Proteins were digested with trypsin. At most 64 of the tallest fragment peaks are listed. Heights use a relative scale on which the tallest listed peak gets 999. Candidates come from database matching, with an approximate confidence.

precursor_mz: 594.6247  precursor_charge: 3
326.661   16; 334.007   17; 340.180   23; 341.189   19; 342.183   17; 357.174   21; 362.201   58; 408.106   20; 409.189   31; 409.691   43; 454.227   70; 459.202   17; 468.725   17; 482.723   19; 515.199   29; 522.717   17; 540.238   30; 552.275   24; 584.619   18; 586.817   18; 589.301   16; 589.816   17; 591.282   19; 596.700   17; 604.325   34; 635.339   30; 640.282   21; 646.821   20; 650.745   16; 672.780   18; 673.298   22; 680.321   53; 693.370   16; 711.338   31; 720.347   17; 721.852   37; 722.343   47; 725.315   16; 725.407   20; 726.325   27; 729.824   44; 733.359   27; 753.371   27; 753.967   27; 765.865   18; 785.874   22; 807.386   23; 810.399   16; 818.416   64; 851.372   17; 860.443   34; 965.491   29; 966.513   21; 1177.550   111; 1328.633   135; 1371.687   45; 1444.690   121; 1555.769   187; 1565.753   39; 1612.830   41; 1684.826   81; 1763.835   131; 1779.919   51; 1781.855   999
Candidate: PEINPEHFDVIESQK (confidence 0.99)
Mods: none | Molecular formula: C79H120N20O27 | Calculated mass: 1780.8632 Da | Mass error: -6.1 ppm | Bonds covered: 10 of 14 | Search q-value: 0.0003 | Cleavage: one end was not made by the enzyme | Residues the ladder does not order: P5-E6, I11-E12, S13-K15
Peak annotations:
326.661   16 "unassigned"; 334.007   17 "unassigned"; 340.180   23 "b3+"; 341.189   19 "unassigned"; 342.183   17 "unassigned"; 357.174   21 "internal-EIN"; 362.201   58 "y3+"; 408.106   20 "unassigned"; 409.189   31 "b7++"; 409.691   43 "unassigned"; 454.227   70 "b4+"; 459.202   17 "unassigned"; 468.725   17 "unassigned"; 482.723   19 "b8++"; 515.199   29 "unassigned"; 522.717   17 "unassigned"; 540.238   30 "b9++"; 552.275   24 "unassigned"; 584.619   18 "unassigned"; 586.817   18 "unassigned"; 589.301   16 "unassigned"; 589.816   17 "unassigned"; 591.282   19 "unassigned"; 596.700   17 "unassigned"; 604.325   34 "y5+"; 635.339   30 "unassigned"; 640.282   21 "unassigned"; 646.821   20 "unassigned"; 650.745   16 "unassigned"; 672.780   18 "unassigned"; 673.298   22 "unassigned"; 680.321   53 "b6+"; 693.370   16 "unassigned"; 711.338   31 "unassigned"; 720.347   17 "unassigned"; 721.852   37 "y12++"; 722.343   47 "unassigned"; 725.315   16 "unassigned"; 725.407   20 "unassigned"; 726.325   27 "unassigned"; 729.824   44 "unassigned"; 733.359   27 "unassigned"; 753.371   27 "unassigned"; 753.967   27 "unassigned"; 765.865   18 "unassigned"; 785.874   22 "unassigned"; 807.386   23 "unassigned"; 810.399   16 "unassigned"; 818.416   64 "y7+"; 851.372   17 "unassigned"; 860.443   34 "unassigned"; 965.491   29 "y8+"; 966.513   21 "unassigned"; 1177.550   111 "unassigned"; 1328.633   135 "y11+"; 1371.687   45 "unassigned"; 1444.690   121 "unassigned"; 1555.769   187 "y13+"; 1565.753   39 "unassigned"; 1612.830   41 "unassigned"; 1684.826   81 "y14+"; 1763.835   131 "unassigned"; 1779.919   51 "unassigned"; 1781.855   999 "precursor+"